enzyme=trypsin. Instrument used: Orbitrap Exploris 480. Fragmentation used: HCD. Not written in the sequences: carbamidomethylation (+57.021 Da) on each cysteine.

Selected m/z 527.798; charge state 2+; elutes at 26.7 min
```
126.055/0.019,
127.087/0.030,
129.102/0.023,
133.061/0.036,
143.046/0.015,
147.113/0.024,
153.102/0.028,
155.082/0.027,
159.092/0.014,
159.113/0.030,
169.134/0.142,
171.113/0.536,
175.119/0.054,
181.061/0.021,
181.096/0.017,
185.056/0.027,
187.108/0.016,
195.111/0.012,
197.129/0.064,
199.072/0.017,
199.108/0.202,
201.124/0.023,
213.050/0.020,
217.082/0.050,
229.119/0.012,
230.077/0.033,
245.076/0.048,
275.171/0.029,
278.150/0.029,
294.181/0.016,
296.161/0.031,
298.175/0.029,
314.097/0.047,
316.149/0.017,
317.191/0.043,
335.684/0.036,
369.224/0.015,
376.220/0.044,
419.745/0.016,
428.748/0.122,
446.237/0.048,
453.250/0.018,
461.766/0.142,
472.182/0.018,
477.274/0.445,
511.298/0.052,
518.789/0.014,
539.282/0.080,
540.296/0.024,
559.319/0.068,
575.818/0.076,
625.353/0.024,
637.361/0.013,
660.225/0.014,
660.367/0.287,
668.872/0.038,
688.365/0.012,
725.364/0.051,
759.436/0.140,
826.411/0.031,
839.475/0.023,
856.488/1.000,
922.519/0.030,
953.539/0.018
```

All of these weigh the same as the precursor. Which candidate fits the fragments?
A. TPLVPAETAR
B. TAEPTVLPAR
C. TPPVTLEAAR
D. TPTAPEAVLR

Option: C; peptide: TPPVTLEAAR. b and y ions matched: 6 for A, 3 for B, 12 for C and 7 for D.

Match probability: 99%
What each peak is: 169.13 PV-CO internal, 171.11 a2, 175.12 y1, 181.10 b2-H2O, 197.13 PV internal, 199.11 b2, 201.12 VT internal, 278.15 b3-H2O, 294.18 PPV internal, 296.16 b3, 298.18 PVT internal, 317.19 y3, 419.75 y8-H2O++, 428.75 y8++, 446.24 y4, 477.27 y9++, 518.79 precursor-H2O++, 559.32 y5, 660.37 y6, 759.44 y7, 856.49 y8, 953.54 y9
Another precursor seems to contribute: DNTWYTGAK [z=2] - 147.11 y1, 230.08 b2, 275.17 y3, 376.22 y4, 539.28 y5, 725.36 y6, 826.41 y7